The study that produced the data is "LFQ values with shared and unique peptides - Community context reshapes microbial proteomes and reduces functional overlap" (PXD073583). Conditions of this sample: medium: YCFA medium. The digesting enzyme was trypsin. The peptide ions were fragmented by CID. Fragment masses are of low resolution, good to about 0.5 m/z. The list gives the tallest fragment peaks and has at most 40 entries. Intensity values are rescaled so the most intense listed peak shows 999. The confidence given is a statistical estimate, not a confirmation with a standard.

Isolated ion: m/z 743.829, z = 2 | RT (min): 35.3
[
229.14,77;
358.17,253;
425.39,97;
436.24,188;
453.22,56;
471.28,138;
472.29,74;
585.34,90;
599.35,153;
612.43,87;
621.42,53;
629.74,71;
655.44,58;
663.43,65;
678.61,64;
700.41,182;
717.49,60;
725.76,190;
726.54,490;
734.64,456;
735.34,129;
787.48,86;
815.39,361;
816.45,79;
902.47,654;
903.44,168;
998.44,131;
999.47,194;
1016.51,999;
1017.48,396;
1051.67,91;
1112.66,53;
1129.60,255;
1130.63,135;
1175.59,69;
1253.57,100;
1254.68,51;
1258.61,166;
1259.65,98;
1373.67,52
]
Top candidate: IDELNSDTYSDSK [99%]
Modified residues: none
Elemental formula: C61H95N15O28
Theoretical neutral mass: 1485.6471 Da
Bond coverage: 10 of 12
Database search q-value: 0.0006
Source protein: Uncharacterized protein (SAMN02745229_00408, A0A1M5SUX1)
Observed mass: 1485.643 Da
Residues the ladder does not order: S10-D11, S12-K13
Explained peaks:
[
229.14,77 b2+;
358.17,253 b3+;
425.39,97 none;
436.24,188 y4+;
453.22,56 b4-H2O+;
471.28,138 b4+;
472.29,74 none;
585.34,90 b5+;
599.35,153 y5+;
612.43,87 none;
621.42,53 none;
629.74,71 y11++;
655.44,58 b6-NH3+;
663.43,65 none;
678.61,64 none;
700.41,182 y6+;
717.49,60 none;
725.76,190 none;
726.54,490 none;
734.64,456 precursor-H2O++;
735.34,129 none;
787.48,86 b7+;
815.39,361 y7+;
816.45,79 y7+ M+1;
902.47,654 y8+;
903.44,168 y8+ M+1;
998.44,131 y9-H2O+;
999.47,194 y9-NH3+;
1016.51,999 y9+;
1017.48,396 y9+ M+1;
1051.67,91 b9+;
1112.66,53 y10-NH3+;
1129.60,255 y10+;
1130.63,135 y10+ M+1;
1175.59,69 none;
1253.57,100 b11+;
1254.68,51 b11+ M+1;
1258.61,166 y11+;
1259.65,98 y11+ M+1;
1373.67,52 y12+
]